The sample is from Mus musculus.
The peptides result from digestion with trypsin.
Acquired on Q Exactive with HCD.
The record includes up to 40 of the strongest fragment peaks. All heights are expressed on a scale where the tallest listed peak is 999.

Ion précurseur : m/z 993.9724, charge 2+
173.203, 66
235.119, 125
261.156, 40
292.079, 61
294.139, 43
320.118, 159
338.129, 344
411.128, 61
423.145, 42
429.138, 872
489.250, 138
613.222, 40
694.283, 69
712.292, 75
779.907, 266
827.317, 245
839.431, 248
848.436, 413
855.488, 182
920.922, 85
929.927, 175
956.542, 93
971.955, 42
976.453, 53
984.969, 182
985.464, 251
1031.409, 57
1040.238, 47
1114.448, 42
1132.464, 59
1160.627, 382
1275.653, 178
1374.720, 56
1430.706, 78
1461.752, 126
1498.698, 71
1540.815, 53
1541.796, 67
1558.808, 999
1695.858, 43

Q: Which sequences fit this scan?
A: MC(+57.02)HPSVDGFTPRLPMNK (prob. 99%)

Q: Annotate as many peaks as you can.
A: 235.119 internal HP; 261.156 y2; 292.079 b2; 411.128 b3-H2O; 429.138 b3; 489.250 y4; 613.222 b5; 694.283 b6-H2O; 712.292 b6; 779.907 y14^2+; 827.317 b7; 839.431 y15-H2O^2+; 848.436 y15^2+; 855.488 y7; 920.922 b16^2+; 956.542 y8; 984.969 prec-H2O^2+; 985.464 prec-NH3^2+; 1031.409 b9; 1114.448 b10-H2O; 1132.464 b10; 1160.627 y10; 1275.653 y11; 1374.720 y12; 1461.752 y13; 1498.698 b13; 1558.808 y14; 1695.858 y15

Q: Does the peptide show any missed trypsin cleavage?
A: Yes, 1; the enzyme did not cut after R12.

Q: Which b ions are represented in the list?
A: b2, b3, b5, b6, b7, b9, b10, b13 and b16.